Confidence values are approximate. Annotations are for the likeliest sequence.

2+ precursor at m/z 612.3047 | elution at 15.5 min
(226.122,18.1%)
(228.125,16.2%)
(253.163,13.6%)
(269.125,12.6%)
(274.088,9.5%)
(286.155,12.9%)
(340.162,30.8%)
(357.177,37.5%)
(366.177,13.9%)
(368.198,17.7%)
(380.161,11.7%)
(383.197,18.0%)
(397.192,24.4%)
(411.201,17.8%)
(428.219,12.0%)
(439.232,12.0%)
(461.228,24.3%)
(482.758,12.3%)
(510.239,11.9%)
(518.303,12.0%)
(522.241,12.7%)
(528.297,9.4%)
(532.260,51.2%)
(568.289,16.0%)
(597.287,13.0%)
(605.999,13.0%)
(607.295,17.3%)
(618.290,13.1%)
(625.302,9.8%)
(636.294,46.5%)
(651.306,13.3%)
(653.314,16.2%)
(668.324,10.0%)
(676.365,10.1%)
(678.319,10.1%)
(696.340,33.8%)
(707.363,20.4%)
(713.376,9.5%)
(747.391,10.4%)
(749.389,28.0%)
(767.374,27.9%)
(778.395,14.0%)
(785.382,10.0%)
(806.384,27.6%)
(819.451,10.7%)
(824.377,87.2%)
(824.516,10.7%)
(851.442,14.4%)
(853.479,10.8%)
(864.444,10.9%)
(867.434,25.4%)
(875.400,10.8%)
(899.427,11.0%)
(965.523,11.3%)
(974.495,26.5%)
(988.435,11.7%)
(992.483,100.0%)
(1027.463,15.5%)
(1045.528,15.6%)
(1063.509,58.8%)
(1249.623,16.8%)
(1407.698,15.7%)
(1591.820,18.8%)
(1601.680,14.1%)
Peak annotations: y7 at 528.297, y10 at 713.376, y12 at 867.434, b4 at 357.177, b7 at 568.289, b8 at 625.302, b9 at 696.340, b10 at 767.374, b11 at 824.377, b13 at 992.483, b14 at 1063.509, b8-H2O at 607.295, b9-H2O at 678.319, b10-H2O at 749.389, b11-H2O at 806.384, b13-H2O at 974.495, b14-H2O at 1045.528, internal-AGP at 226.122, internal-PGGG at 269.125, internal-PGGGA at 340.162, internal-PGGGAA at 411.201
Proposed sequence: LGGEPGGGAAGPAAAA - near certain, 99%
Chemical formula: C51H82N16O19
Calculated mass: 1222.5942 Da
Precursor error: +0.5 ppm
Cleavages seen: 9 of 15
Protein match: Golgi-resident adenosine 3',5'-bisphosphate 3'-phosphatase (BPNT2, Q9NX62)
Location: 41-56
Species: Homo sapiens

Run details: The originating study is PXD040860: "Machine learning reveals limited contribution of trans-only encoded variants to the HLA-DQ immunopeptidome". Sample from Homo sapiens. Sample details: run type: fraction series; strain: IHW09043; material: HLA-homozygous B lymphoblastoid cells; medium: RPMI with 15% fetal bovine serum and sodium pyruvate; extract: HLA-DQ-bound peptides (SPVL3 antibody affinity eluate); fraction: RP-HPLC fraction 16. Enzyme field: none; sample not digested. Instrument of acquisition: TripleTOF 5600.